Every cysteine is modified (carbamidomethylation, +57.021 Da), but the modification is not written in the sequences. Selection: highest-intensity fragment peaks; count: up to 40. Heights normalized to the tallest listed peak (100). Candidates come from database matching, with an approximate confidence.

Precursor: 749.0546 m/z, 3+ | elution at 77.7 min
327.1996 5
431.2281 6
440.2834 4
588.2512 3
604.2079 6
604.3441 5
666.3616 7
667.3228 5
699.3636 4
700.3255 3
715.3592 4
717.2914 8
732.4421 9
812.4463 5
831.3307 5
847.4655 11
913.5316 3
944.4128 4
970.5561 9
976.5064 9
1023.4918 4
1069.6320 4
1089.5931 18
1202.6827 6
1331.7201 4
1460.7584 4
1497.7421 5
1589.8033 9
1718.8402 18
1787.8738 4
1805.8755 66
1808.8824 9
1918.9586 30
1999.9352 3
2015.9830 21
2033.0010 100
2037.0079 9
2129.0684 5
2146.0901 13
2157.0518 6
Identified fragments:
327.1996  b3
440.2834  b4
604.3441  y5
666.3616  y11(2+)
732.4421  y6
847.4655  y7
976.5064  y8
1089.5931  y9
1202.6827  y10
1331.7201  y11
1460.7584  y12
1589.8033  y13
1718.8402  y14
1787.8738  y15-18
1805.8755  y15
1918.9586  y16
2015.9830  y17-17
2033.0010  y17
2129.0684  y18-17
2146.0901  y18
ID: VINLSEEEEILEDKNVLMK
Conf.: almost certain, 99%
Modifications: none; Elemental formula: C97H165N23O35S; Theoretical neutral mass: 2244.1559 Da; Mass error: -6.2 ppm; Explained intensity: 77%; Residues the ladder does not order: N15-K19

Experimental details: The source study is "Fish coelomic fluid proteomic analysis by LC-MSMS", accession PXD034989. Digestion protease: trypsin. Mass spectrometer used: timsTOF Pro.